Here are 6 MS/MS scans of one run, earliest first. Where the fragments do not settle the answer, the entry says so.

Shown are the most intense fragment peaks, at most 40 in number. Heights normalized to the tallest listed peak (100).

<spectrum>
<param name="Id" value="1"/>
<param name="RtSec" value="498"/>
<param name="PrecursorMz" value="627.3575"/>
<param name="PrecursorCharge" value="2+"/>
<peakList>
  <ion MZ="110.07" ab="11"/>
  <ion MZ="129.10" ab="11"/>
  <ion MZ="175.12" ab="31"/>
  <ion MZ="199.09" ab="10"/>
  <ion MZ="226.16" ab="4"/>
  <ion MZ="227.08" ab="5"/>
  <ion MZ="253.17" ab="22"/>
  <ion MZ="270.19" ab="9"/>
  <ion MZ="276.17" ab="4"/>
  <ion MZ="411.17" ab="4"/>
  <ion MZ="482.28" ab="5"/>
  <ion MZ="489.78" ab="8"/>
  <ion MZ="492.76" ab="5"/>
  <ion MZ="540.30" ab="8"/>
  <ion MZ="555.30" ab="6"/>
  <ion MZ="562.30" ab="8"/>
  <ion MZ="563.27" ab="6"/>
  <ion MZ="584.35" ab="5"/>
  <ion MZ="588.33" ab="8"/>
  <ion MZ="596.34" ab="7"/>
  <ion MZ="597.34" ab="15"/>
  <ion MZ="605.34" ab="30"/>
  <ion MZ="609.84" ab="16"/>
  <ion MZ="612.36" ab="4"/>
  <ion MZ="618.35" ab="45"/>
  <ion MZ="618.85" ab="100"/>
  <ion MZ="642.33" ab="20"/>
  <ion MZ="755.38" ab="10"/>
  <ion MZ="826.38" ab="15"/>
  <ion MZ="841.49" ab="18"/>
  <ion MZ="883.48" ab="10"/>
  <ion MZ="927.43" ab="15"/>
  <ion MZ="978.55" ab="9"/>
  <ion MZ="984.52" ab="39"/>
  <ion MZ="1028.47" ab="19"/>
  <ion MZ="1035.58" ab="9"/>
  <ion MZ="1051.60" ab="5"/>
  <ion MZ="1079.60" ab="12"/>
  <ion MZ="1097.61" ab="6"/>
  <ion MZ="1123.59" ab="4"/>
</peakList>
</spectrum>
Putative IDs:
1. IRTQISAAHTR (confidence 0.99)
Bond coverage: 7 of 10 | Source protein: 2-amino-3-ketobutyrate coenzyme A ligase (kbl, B2ULD3) | Organism: Akkermansia muciniphila
Fragment annotation: imm(H) (110.07), y1+ (175.12), b2-NH3+ (253.17), b2+ (270.19), y2+ (276.17), b9++ (489.78), y9++ (492.76), b10++ (540.30), y5+ (555.30), y10-NH3++ (562.30), prec-H2O++ (618.35), prec-NH3++ (618.85), y6+ (642.33), b8+ (841.49), y8+ (883.48), b9+ (978.55), y9+ (984.52), a10+ (1051.60), b10+ (1079.60), y10-NH3+ (1123.59)

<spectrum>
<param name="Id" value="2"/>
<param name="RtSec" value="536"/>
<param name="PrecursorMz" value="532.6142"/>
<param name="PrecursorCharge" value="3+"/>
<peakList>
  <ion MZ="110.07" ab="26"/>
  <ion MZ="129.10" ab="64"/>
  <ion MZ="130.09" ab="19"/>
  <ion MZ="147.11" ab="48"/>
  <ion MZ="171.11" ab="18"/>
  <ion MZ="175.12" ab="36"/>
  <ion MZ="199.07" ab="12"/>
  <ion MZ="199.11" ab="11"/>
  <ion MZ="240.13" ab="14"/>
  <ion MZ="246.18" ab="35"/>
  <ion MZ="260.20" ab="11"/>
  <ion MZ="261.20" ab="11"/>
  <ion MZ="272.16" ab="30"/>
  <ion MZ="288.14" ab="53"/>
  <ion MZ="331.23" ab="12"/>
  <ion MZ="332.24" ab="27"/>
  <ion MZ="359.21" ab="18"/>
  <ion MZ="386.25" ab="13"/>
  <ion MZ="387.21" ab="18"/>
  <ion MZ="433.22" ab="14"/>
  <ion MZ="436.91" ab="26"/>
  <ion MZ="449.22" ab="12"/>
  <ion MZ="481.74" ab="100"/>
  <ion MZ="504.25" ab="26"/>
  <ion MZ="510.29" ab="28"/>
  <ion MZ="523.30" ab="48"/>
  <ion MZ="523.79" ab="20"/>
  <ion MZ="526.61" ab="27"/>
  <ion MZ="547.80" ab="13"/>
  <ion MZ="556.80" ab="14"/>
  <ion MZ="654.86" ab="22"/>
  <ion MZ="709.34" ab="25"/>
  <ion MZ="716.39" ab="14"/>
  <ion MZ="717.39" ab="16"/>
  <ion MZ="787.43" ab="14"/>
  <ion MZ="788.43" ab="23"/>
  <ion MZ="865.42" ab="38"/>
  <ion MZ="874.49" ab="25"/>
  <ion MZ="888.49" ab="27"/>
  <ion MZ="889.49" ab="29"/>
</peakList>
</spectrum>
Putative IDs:
1. ESAPVHTPHGTVHVK (confidence 0.90)
Bond coverage: 5 of 14 | Source protein: Pyridinium-3,5-bisthiocarboxylic acid mononucleotide nickel insertion protein (larC, B2ULM9) | Organism: Akkermansia muciniphila
Fragment annotation: imm(H) (110.07), y1-H2O+ (129.10), y1-NH3+ (130.09), y1+ (147.11), b2-H2O+ (199.07), y2+ (246.18), y12+++ (436.91), prec-H2O+++ (526.61), y10-H2O++ (547.80), y10++ (556.80), y12++ (654.86), y8+ (874.49)

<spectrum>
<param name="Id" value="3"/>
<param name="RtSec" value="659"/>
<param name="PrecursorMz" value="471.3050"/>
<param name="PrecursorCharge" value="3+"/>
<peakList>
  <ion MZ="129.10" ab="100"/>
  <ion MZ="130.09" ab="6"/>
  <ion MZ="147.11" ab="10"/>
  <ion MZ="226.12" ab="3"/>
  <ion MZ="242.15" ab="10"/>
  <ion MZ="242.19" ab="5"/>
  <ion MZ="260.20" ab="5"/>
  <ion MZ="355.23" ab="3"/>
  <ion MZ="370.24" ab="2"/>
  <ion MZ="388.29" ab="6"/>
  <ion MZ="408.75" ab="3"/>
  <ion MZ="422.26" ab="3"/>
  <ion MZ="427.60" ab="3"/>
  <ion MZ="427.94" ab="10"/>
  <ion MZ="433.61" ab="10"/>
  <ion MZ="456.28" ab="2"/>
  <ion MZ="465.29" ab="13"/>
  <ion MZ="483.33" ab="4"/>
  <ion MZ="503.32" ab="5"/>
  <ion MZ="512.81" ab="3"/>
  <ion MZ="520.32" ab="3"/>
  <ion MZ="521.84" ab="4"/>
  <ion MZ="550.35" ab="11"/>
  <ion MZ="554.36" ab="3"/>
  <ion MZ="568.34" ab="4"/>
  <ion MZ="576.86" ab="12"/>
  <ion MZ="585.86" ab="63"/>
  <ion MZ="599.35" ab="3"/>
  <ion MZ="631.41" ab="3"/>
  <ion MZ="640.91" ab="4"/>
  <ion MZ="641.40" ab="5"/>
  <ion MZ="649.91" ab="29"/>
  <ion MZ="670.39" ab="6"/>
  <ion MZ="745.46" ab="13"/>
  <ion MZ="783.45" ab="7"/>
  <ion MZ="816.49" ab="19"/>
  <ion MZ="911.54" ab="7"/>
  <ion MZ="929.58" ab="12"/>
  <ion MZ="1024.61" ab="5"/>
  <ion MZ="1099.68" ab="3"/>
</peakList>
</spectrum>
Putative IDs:
1. IKAGILANKDKIK (confidence 0.99)
Bond coverage: 12 of 12 | Source protein: Thioredoxin domain (Amuc_0147, B2ULU7) | Organism: Akkermansia muciniphila
Fragment annotation: y1-H2O+ (129.10), y1-NH3+ (130.09), y1+ (147.11), internal-AGI (242.15), b2+ (242.19), y2+ (260.20), internal-AGIL (355.23), b4+ (370.24), y3+ (388.29), y7++ (408.75), y12+++ (433.61), y8++ (465.29), b5+ (483.33), y4+ (503.32), b10++ (512.81), y9++ (521.84), y10++ (550.35), b11-NH3++ (568.34), b11++ (576.86), y11++ (585.86), y5+ (631.41), y12-H2O++ (640.91), y12-NH3++ (641.40), y12++ (649.91), y6+ (745.46), y7+ (816.49), y8+ (929.58), b10+ (1024.61), y10+ (1099.68)

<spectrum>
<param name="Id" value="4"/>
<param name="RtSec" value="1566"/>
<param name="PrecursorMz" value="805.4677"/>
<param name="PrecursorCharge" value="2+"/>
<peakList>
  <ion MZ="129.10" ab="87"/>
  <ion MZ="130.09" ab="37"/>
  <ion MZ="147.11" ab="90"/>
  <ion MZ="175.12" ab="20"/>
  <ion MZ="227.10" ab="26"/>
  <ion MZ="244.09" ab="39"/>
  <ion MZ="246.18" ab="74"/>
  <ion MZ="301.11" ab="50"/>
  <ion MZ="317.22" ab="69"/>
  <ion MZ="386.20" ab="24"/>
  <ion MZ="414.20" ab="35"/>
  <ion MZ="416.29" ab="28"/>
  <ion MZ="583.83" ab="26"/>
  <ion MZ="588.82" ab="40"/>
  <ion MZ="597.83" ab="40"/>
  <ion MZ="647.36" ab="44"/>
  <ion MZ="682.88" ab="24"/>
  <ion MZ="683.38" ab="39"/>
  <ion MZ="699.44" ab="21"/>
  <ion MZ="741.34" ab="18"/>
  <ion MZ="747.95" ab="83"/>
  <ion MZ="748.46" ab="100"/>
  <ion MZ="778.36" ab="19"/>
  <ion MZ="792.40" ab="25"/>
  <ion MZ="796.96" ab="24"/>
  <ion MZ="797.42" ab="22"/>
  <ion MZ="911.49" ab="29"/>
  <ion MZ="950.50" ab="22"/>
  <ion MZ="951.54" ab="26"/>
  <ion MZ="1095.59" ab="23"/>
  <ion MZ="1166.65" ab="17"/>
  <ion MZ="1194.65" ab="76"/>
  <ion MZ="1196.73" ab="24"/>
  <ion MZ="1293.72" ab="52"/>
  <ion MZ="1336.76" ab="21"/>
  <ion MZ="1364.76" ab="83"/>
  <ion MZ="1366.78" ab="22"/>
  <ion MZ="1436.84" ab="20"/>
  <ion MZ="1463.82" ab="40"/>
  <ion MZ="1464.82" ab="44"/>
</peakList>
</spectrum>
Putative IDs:
1. DQGIVLREPSVVAVK (confidence 0.99)
Bond coverage: 10 of 14 | Source protein: Cell shape-determining protein MreB (mreB, B2UP08) | Organism: Akkermansia muciniphila
Fragment annotation: y1-H2O+ (129.10), y1-NH3+ (130.09), y1+ (147.11), internal-EP (227.10), b2+ (244.09), y2+ (246.18), b3+ (301.11), y3+ (317.22), a4+ (386.20), b4+ (414.20), y4+ (416.29), b11-H2O++ (588.82), b11++ (597.83), b12++ (647.36), b13++ (682.88), b13++ 13C (683.38), y7+ (699.44), y14++ (747.95), y14++ 13C (748.46), prec-NH3++ (796.96), b8+ (911.49), b10+ (1095.59), a11+ (1166.65), b11+ (1194.65), y11+ (1196.73), b12+ (1293.72), a13+ (1336.76), b13+ (1364.76), b14+ (1463.82), b14+ 13C (1464.82)

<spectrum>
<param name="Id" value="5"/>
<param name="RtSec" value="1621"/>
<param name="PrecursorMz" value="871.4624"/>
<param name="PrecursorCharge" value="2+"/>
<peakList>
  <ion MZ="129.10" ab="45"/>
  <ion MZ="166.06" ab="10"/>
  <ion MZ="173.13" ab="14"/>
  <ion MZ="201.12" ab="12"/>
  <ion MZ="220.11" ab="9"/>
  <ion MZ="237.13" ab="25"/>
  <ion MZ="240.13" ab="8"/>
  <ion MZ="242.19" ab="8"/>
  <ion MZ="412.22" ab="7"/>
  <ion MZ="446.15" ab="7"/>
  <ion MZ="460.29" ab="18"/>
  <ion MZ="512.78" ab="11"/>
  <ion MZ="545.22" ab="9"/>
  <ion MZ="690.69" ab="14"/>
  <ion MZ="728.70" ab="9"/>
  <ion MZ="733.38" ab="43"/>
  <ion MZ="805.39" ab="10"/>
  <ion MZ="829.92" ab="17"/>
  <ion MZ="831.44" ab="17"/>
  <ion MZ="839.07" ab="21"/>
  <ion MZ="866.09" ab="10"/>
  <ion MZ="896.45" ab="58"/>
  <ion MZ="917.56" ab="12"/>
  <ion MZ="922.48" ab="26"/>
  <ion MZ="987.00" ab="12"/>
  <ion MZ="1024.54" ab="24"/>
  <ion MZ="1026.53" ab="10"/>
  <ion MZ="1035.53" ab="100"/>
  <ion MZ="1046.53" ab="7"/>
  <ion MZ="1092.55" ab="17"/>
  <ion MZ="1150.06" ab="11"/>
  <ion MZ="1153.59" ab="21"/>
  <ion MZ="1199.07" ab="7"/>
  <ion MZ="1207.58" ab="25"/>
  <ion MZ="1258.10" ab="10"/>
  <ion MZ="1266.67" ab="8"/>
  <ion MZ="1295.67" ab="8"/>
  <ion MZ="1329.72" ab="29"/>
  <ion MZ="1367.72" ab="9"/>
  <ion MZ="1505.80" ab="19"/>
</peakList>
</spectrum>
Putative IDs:
1. VHPISYTLPMASAQVK (confidence 0.60)
Fragment annotation: y1-H2O+ (129.10), b2+ (237.13), y8+ (831.44), y12+ (1295.67), y14+ (1505.80)
Probable co-eluting peptide: VTDDNPEGKYQTLEKYGTDLTAR, 3+, precursor 872.09. Ions: b2+ (201.12), y4+ (460.29), b5+ (545.22), y7+ (733.38), y8+ (896.45), y9+ (1024.54), y10+ (1153.59), y11+ (1266.67), y12+ (1367.72)

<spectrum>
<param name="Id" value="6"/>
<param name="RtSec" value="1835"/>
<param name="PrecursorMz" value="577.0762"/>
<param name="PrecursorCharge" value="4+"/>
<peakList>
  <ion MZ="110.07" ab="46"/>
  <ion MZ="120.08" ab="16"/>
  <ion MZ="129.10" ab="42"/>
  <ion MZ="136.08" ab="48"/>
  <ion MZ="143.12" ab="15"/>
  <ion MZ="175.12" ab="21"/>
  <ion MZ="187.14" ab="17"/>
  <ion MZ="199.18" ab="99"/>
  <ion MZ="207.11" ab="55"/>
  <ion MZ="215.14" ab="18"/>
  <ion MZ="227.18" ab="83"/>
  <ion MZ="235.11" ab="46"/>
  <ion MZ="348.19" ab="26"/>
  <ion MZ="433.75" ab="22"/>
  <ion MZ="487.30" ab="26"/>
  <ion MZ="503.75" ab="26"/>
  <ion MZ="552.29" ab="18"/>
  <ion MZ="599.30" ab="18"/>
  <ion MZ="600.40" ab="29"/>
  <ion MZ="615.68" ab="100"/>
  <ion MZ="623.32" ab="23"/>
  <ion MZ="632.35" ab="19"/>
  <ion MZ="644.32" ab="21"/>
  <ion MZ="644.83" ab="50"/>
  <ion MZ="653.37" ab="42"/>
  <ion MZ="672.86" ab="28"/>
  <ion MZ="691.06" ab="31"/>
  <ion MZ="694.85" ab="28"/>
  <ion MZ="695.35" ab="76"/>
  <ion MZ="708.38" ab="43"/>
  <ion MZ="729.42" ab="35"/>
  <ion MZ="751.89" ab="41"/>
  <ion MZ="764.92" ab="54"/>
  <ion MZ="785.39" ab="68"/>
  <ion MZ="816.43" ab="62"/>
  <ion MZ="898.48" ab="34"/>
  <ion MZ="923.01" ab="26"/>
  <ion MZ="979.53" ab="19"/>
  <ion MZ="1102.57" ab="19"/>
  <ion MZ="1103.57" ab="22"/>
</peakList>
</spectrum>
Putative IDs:
1. AYLLPIRVQGAGAEHEIAAAVR (confidence 0.90)
Bond coverage: 7 of 21 | Source protein: Exodeoxyribonuclease 7 large subunit (xseA, B2UMI1) | Organism: Akkermansia muciniphila
Fragment annotation: imm(H) (110.07), imm(Y) (136.08), y1+ (175.12), a2+ (207.11), b2+ (235.11), b3+ (348.19), y8++ (433.75), y5+ (487.30), y18+++ (615.68), y19+++ (653.37), y20+++ (691.06), y7+ (729.42), y18++ (923.01)

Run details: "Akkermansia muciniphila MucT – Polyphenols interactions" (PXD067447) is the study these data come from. Sample species: Akkermansia muciniphila ATCC BAA-835. Digestion of the proteins employed trypsin. Which instrument and fragmentation? Orbitrap Exploris 480 and HCD.